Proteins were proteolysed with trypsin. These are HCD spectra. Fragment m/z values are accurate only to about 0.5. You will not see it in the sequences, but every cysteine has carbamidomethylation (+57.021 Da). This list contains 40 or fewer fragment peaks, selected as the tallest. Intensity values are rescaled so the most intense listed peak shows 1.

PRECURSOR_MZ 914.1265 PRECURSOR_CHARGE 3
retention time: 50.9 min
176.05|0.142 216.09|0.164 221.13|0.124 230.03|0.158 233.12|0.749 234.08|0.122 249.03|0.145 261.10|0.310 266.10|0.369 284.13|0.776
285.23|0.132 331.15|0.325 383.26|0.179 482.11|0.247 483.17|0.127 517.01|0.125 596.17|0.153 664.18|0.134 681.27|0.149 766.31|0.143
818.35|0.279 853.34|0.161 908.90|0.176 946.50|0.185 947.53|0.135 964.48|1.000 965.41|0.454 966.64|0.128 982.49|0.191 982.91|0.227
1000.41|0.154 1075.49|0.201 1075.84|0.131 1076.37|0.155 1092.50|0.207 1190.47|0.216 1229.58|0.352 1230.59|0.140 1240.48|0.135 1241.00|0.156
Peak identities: a2 = 233.12, b2 = 261.10, y2-H2O = 266.10, y2 = 284.13, y3 = 383.26, y4 = 482.11, y17++ = 908.90, y9-H2O = 946.50, y9-H2O isotope = 947.53, y9 = 964.48, y9 isotope = 965.41, y18++ = 982.91, y20++ = 1075.84, y10 = 1092.50, y22++ = 1190.47, y11 = 1229.58, y11 isotope = 1230.59, y23++ = 1241.00
Leading candidate: IFTNDADFSGITNDHKPAVSQVVHK (90%)
Calculated mass: 2739.3616 Da | Mass error: -1.4 ppm | Matched intensity: 63% | Backbone bonds with an ion: 11 of 24 | Measured neutral mass: 2739.358 Da | Order not shown by the fragments: I1-F2, N4-D5, A6-D7, S9-D14, P17-Q21, H24-K25